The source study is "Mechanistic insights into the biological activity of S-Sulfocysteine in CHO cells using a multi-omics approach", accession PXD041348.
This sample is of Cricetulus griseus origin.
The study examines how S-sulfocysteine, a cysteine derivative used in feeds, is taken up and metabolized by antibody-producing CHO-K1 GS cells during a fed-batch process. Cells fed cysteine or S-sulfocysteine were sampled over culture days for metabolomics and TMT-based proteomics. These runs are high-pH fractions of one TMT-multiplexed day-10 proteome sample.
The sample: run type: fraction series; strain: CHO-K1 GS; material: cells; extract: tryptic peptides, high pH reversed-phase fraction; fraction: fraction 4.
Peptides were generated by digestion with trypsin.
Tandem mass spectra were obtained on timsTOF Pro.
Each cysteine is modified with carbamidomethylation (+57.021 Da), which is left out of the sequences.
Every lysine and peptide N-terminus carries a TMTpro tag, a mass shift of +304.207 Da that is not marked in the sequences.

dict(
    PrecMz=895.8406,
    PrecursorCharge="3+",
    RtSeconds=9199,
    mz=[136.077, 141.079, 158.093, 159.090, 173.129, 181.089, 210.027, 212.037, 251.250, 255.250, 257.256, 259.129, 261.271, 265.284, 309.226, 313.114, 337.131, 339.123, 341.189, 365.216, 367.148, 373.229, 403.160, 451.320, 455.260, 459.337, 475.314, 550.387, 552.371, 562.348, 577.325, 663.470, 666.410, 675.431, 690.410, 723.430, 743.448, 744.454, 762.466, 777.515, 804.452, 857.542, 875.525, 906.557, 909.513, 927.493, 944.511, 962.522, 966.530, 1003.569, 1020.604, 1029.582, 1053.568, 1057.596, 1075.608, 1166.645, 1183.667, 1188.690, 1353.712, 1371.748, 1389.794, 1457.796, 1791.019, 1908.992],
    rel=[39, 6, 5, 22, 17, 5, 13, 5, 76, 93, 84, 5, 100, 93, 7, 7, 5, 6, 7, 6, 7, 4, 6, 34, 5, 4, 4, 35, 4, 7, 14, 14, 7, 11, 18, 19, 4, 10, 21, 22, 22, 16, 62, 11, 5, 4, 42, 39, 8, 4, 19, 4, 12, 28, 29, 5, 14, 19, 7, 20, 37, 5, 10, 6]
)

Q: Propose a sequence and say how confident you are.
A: {"NGTLNASILNSLYNENLVK": "99%"}

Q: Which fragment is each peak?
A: 451.32 = y1 | 550.39 = y2 | 663.47 = y3 | 777.52 = y4 | 906.56 = y5 | 1020.60 = y6 | 1183.67 = y7 | 577.33 = b3 | 690.41 = b4 | 804.45 = b5 | 962.52 = b7 | 1075.61 = b8 | 1188.69 = b9 | 1908.99 = b15 | 1003.57 = y6-17 | 1166.65 = y7-17 | 944.51 = b7-18 | 1057.60 = b8-18 | 1371.75 = b11-18 | 136.08 = immonium Y